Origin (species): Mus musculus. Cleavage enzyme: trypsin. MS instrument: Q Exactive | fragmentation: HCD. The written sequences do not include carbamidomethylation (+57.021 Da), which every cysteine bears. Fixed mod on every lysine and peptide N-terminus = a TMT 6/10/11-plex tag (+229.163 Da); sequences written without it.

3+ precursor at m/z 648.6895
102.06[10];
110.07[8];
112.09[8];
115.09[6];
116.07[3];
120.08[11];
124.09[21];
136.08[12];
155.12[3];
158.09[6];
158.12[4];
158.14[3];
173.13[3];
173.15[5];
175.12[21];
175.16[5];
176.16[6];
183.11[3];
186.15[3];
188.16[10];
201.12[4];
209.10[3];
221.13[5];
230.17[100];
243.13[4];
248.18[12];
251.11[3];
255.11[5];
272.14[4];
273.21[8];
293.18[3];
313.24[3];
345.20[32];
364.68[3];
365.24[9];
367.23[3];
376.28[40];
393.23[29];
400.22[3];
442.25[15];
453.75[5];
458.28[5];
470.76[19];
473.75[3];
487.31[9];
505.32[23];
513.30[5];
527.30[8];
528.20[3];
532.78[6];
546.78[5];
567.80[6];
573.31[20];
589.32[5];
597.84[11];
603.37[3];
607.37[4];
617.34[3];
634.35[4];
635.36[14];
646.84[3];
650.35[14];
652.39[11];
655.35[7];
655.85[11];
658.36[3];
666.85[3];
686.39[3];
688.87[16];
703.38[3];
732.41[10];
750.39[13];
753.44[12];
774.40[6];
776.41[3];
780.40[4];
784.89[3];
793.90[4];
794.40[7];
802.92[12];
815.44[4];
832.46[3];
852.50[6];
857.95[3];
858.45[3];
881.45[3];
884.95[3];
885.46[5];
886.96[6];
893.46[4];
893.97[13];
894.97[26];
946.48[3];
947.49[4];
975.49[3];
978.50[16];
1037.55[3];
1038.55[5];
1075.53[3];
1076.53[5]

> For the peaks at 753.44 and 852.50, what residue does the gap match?
The spacing comes out at 99.06. That corresponds to valine (V), residue mass 99.07.

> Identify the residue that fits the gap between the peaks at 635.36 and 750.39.
Gap 115.03: aspartate (D), residue mass 115.03.

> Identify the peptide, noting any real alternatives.
YLEDRGEVTFEK
Probability: 0.99
Also possible: none found

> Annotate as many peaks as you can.
102.06 immonium E; 112.09 immonium R-NH3; 120.08 immonium F; 136.08 immonium Y; 230.17 tag ion; 365.24 a1+; 376.28 y1+; 393.23 b1+; 453.75 b5++; 473.75 b6-NH3++; 487.31 y2-H2O+; 505.32 y2+; 546.78 b7++; 589.32 y8-NH3++; 597.84 y8++; 607.37 a3+; 635.36 b3+; 646.84 b9++; 652.39 y3+; 655.35 y9++; 655.85 y9++ isotope; 750.39 b4+; 753.44 y4+; 776.41 y11++; 784.89 b11++; 852.50 y5+; 946.48 b6-NH3+; 947.49 b6-NH3+ isotope; 1075.53 b7-NH3+

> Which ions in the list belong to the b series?
b1, b3, b4, b5, b7, b9 and b11.

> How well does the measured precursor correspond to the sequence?
Error +3.1 ppm vs. calculated m/z 648.6875.

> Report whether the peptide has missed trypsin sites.
1, after R5.